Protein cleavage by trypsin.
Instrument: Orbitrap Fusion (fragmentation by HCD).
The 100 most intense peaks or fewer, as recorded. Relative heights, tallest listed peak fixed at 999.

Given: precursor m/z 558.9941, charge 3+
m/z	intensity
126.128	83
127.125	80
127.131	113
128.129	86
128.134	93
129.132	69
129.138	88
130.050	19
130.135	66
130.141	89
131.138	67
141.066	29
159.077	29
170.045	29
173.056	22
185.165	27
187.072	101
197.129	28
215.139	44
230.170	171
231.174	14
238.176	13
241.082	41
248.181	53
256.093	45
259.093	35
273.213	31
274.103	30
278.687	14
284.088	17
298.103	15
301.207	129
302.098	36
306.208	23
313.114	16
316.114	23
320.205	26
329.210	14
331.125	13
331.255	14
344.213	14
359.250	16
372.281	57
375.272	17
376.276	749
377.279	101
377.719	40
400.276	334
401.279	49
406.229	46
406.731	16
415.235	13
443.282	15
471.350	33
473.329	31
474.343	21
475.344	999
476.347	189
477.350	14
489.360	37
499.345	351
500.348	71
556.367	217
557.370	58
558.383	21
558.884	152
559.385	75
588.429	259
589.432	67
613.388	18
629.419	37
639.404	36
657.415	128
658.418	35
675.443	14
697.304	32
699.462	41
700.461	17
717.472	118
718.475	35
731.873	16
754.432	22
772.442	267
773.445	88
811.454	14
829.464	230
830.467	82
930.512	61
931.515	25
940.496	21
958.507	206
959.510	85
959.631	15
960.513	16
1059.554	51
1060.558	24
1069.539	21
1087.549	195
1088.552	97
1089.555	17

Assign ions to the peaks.
reporter ion = 126.128 | reporter ion = 127.125 | reporter ion = 127.131 | reporter ion = 128.129 | reporter ion = 128.134 | reporter ion = 129.132 | reporter ion = 129.138 | reporter ion = 130.135 | reporter ion = 130.141 | reporter ion = 131.138 | internal GT-H2O = 141.066 | internal GT = 159.077 | internal DG = 173.056 | internal GE = 187.072 | cleaved tag = 230.170 | cleaved tag isotope = 231.174 | y2^2+ = 238.176 | internal EE-H2O = 241.082 | internal GTD-H2O = 256.093 | internal EE = 259.093 | a1 = 273.213 | internal GTD = 274.103 | internal DGE-H2O = 284.088 | internal GEE-H2O = 298.103 | b1 = 301.207 | internal DGE = 302.098 | internal GEE = 316.114 | internal GTDG = 331.125 | y1-NH3 = 359.250 | a2 = 372.281 | y1 = 376.276 | y1 isotope = 377.279 | b2 = 400.276 | b2 isotope = 401.279 | a3 = 471.350 | y2 = 475.344 | y2 isotope = 476.347 | y2 2nd isotope = 477.350 | b3 = 499.345 | b3 isotope = 500.348 | b4 = 556.367 | b4 isotope = 557.370 | y3 = 588.429 | y3 isotope = 589.432 | a5 = 629.419 | b5-H2O = 639.404 | b5 = 657.415 | b5 isotope = 658.418 | y4-H2O = 699.462 | y4-H2O isotope = 700.461 | y4 = 717.472 | y4 isotope = 718.475 | b6-H2O = 754.432 | b6 = 772.442 | b6 isotope = 773.445 | b7-H2O = 811.454 | b7 = 829.464 | b7 isotope = 830.467 | a8 = 930.512 | a8 isotope = 931.515 | b8-H2O = 940.496 | b8 = 958.507 | b8 isotope = 959.510 | b8 2nd isotope = 960.513 | a9 = 1059.554 | a9 isotope = 1060.558 | b9-H2O = 1069.539 | b9 = 1087.549 | b9 isotope = 1088.552 | b9 2nd isotope = 1089.555

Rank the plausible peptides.
* [+229.1629]-AVVGTDGEEIVK[+229.1629] (99%)